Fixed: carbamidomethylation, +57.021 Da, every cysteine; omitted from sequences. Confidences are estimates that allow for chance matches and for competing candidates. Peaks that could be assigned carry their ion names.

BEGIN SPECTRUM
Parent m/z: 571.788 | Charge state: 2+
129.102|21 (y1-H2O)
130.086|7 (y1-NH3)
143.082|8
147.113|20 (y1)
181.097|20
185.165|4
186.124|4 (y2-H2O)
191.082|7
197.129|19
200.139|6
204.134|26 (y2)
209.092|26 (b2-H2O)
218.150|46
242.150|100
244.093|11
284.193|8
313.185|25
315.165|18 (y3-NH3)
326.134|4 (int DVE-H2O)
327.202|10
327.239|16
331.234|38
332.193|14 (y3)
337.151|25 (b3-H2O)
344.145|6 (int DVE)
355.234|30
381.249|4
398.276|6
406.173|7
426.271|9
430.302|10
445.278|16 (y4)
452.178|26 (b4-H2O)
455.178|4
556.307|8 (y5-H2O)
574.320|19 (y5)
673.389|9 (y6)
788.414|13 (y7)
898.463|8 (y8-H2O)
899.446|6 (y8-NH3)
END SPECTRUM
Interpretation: EPQDVELQGK
ID confidence: 0.99
Next best: n/a
Elemental formula: C48H79N13O19
Theoretical neutral mass: 1141.5615 Da
Bond coverage: 7 of 9
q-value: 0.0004
Observed mass: 1141.561 Da
Order not fixed by the main ion series: E1-Q3

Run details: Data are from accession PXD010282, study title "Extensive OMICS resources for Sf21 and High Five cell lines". Species in the dataset: Spodoptera frugiperda and Trichoplusia ni. The proteins had been digested by trypsin. The software merged each recognised isotope cluster into one peak at charge 1.